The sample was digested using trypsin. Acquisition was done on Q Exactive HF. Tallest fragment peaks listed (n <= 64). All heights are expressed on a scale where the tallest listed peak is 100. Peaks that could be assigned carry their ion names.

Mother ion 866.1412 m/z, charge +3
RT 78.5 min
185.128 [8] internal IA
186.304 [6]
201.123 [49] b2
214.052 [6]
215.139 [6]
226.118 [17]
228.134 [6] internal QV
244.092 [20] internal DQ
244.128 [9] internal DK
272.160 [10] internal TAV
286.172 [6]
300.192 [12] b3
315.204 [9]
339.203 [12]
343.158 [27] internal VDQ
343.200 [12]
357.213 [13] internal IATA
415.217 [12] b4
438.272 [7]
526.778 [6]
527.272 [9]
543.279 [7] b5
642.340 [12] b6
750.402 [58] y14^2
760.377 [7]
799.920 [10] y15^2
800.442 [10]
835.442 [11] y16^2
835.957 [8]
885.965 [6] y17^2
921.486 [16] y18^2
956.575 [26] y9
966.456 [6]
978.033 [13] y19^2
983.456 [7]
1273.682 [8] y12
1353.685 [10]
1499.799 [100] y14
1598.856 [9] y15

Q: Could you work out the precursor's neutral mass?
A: By the relation M = (m/z − 1.00728) × 3, M is 2595.402 Da.

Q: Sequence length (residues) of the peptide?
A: Number of residues: 25.

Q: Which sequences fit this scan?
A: SLVDQVIATAVPESTEPDKVSIAVK
Chance of being right: 99%

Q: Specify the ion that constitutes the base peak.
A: At m/z 1499.799 the ion is y14, which denotes the last 14 residues (PESTEPDKVSIAVK), charge 1+.

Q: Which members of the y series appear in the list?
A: y9, y12, y14, y15, y16, y17, y18 and y19.